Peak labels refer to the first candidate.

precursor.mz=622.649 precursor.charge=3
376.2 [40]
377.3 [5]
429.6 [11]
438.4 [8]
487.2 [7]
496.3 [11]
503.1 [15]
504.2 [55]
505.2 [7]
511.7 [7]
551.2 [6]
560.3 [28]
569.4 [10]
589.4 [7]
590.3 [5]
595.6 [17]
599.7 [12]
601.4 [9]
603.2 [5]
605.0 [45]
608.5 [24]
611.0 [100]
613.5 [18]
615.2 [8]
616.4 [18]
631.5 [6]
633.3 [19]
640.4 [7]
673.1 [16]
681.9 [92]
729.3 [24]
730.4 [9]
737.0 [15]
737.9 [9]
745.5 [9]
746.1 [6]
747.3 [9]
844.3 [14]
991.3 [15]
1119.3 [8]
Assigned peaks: 376.2 y1 +K[TMT6plex], 504.2 y2 +Q, 633.3 y3 +E, 747.3 y4 +N, 438.4 y5^2+ +Q, 511.7 y6^2+ +M[Oxidation], 569.4 y7^2+ +D, 729.3 b4, 844.3 b5 +D, 991.3 b6 +M[Oxidation], 496.3 b6^2+, 1119.3 b7 +Q, 681.9 b9^2+ +NE, 615.2 y3-18, 551.2 b7-18^2+, 737.0 b10-18^2+, 560.3 b7^2+ or y7-18^2+, 377.3 y1 iso1, 505.2 y2 iso1, 730.4 b4 iso1
Suggested sequence: [TMT6plex]-EQELDM[Oxidation]QNEQK[TMT6plex], probability 99%
Modifications: a TMT 6/10/11-plex tag on the N-terminus, oxidation on M6 and a TMT 6/10/11-plex tag on K11
Formula: C71[13C]8H130N18[15N]2O29S
Calculated mass: 1864.9242 Da
Matched intensity: 53%
Bonds covered: 7 of 10
Protein's organism: Saccharomyces cerevisiae
Residues whose order the peaks leave open: E1-L4

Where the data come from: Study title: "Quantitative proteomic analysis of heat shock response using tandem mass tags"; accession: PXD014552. The analysed material came from Saccharomyces cerevisiae. The sample: run type: fraction series; method: TMT 2-plex, multinotch SPS-MS3, Orbitrap Fusion; fraction: fraction 9. Fragment tolerance: 0.5 m/z.